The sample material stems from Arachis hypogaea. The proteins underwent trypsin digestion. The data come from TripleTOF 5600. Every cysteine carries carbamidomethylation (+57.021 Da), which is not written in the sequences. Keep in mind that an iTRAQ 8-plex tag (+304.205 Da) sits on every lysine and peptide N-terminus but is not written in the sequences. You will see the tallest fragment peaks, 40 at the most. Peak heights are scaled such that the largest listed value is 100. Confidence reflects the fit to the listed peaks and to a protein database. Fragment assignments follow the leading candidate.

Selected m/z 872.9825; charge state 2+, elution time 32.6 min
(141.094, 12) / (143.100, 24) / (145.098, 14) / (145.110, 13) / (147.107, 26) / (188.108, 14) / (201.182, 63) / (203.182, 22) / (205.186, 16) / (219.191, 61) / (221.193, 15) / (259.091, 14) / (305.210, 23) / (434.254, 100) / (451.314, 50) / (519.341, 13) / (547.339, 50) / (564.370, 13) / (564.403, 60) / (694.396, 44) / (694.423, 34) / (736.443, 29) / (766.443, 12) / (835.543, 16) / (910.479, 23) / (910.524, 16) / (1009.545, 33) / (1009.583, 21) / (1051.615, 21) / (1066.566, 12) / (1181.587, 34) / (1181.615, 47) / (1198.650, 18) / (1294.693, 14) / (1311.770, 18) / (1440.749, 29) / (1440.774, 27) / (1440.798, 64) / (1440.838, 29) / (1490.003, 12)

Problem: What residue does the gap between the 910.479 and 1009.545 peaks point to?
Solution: Gap: 99.066 | Match: valine (V) | Residue mass: 99.068

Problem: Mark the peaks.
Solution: [(451.314, "y1"), (564.403, "y2"), (736.443, "y4"), (1198.650, "y8"), (1311.770, "y9"), (434.254, "b1"), (547.339, "b2"), (694.396, "b3"), (910.479, "b5"), (1009.545, "b6"), (1066.566, "b7"), (1181.587, "b8"), (1294.693, "b9"), (1181.615, "y8-NH3"), (519.341, "a2"), (305.210, "tag ion")]

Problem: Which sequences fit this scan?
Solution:
* ELFSEVGDLK, confident

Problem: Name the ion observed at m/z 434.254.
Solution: That peak, m/z 434.254, is b1: the first residue (E), charge 1+.